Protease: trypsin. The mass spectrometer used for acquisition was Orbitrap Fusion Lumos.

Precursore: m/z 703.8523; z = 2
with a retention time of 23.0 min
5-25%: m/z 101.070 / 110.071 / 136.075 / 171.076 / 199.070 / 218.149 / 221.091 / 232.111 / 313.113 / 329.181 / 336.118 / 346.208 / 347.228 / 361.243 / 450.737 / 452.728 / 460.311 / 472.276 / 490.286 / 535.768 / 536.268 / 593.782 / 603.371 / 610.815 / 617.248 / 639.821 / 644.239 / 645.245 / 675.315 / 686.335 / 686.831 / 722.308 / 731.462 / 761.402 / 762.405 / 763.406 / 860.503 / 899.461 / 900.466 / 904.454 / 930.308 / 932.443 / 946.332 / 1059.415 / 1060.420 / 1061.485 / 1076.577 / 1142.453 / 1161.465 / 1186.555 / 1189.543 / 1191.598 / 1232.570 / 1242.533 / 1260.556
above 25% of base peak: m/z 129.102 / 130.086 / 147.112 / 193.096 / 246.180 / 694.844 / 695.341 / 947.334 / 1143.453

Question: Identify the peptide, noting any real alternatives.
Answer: QSDSEEKIETIK
How sure: 99%

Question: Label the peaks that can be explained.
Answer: a1 = 101.070; y1-H2O = 129.102; y1-NH3 = 130.086; y1 = 147.112; b2-NH3 = 199.070; b3-H2O = 313.113; y3 = 361.243; y4-H2O = 472.276; y4 = 490.286; y5 = 603.371; y11^2 = 639.821; precursor-H2O^2 = 694.844; precursor-NH3^2 = 695.341; y6 = 731.462; y7 = 860.503; y9 = 1076.577; y10 = 1191.598
Looks chimeric with: GYDGNHGEDITVK/2 at m/z 702.82, with b2 = 221.091; y2 = 246.180; b3 = 336.118; y3 = 347.228; y4 = 460.311; b6 = 644.239; y7 = 761.402